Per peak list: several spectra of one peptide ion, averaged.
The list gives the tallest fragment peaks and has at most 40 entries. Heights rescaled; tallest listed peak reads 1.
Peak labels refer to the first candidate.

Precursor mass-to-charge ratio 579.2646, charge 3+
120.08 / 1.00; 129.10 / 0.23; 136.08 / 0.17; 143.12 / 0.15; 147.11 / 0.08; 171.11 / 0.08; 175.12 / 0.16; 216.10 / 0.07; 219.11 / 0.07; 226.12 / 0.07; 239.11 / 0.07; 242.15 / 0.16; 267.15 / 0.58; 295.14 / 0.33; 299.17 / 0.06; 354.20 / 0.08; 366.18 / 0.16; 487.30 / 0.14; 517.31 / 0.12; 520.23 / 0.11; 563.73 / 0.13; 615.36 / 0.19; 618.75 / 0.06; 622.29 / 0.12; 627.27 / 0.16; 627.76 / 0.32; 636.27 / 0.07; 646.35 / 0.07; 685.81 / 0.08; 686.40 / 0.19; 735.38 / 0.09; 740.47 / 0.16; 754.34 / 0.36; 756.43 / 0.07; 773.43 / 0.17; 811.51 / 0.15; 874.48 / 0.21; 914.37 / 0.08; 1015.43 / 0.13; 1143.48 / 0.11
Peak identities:
- y(1), 175.12
- y(4), 520.23
- y(6), 754.34
- y(7), 914.37
- y(8), 1015.43
- y(9), 1143.48
- y(10)++, 636.27
- y(11)++, 685.81
- b(2), 295.14
- b(3), 366.18
- y(9)-NH3++, 563.73
- y(10)-H2O++, 627.27
- y(10)-NH3++, 627.76
- a(2), 267.15
- int AV-CO, 143.12
- int AV, 171.11
- int FA, 219.11
- int AVQ, 299.17
- F immonium, 120.08
Best match: FFAVQQTC(+57.02)PHC(+57.02)QGR
How sure: 99%
Calculated mass: 1734.7719 Da | Protein match: Chaperone protein DnaJ (dnaJ, P08622) | Protein's organism: Escherichia coli

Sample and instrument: Derived from Escherichia coli. Fragmentation by HCD.